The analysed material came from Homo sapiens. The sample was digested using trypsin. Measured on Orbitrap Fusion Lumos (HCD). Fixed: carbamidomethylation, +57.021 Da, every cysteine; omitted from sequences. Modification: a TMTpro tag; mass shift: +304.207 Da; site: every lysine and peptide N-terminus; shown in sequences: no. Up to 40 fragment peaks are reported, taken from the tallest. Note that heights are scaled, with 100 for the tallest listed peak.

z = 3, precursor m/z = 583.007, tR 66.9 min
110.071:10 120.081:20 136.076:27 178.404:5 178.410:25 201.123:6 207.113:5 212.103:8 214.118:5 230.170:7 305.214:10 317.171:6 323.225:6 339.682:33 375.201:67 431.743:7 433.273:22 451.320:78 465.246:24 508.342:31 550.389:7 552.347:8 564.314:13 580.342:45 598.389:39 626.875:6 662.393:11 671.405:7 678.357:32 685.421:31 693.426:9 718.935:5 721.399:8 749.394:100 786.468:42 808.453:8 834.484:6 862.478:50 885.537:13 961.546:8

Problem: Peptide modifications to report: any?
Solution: Negative.

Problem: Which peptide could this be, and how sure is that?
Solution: CVNALVTSFK (99%)

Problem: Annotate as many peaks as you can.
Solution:
- 120.081: imm(F)
- 201.123: internal VT
- 214.118: internal VN
- 305.214: whole tag
- 451.320: y1
- 465.246: b1
- 564.314: b2
- 598.389: y2
- 678.357: b3
- 685.421: y3
- 721.399: a4
- 749.394: b4
- 786.468: y4
- 834.484: a5
- 862.478: b5
- 885.537: y5
- 961.546: b6

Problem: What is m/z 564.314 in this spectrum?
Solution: m/z 564.314 is assigned as b2, that is, the first 2 residues (CV), charge 1+.

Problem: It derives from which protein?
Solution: Cullin-5 (CUL5, Q93034), residues 265 to 274.

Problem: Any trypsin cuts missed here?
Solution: None present.

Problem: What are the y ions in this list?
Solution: y1, y2, y3, y4 and y5.